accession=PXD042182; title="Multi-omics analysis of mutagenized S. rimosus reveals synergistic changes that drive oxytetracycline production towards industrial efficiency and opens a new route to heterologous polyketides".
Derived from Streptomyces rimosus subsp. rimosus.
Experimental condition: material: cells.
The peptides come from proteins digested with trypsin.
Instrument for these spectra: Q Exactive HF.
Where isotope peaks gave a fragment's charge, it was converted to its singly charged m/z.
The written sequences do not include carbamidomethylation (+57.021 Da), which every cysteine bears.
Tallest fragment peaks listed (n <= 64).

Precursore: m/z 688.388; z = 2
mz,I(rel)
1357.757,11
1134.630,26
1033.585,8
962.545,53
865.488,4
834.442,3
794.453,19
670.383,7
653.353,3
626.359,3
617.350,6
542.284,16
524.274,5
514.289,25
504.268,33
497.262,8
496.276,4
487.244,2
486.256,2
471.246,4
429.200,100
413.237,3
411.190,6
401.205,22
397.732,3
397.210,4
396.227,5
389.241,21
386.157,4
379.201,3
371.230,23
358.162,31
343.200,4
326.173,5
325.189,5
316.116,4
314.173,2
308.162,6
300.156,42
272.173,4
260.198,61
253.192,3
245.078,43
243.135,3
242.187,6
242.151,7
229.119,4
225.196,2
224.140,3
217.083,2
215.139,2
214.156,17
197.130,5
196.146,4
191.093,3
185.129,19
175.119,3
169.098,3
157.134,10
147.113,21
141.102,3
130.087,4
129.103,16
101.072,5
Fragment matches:
101.072 a1
129.103 y1-H2O
130.087 y1-NH3
147.113 y1
214.156 a2
224.140 b2-H2O
242.151 b2
325.189 b3-H2O
326.173 b3-NH3
343.200 b3
396.227 b4-H2O
397.210 b4-NH3
397.732 y7++
626.359 y5
794.453 y7
865.488 y8
962.545 y9
1033.585 y10
1134.630 y11
Proposed peptide: QITAPAPAPRPEK (prob. 0.99)
Mods: none; Formula: C61H102N18O18; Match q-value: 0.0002; Source protein: Linear gramicidin synthase subunit B (lgrB1, A0ABY3YSQ8); Residues: 538-550; Measured neutral mass: 1374.761 Da; Residues the ladder does not order: Q1-I2, P7-A8, P9-E12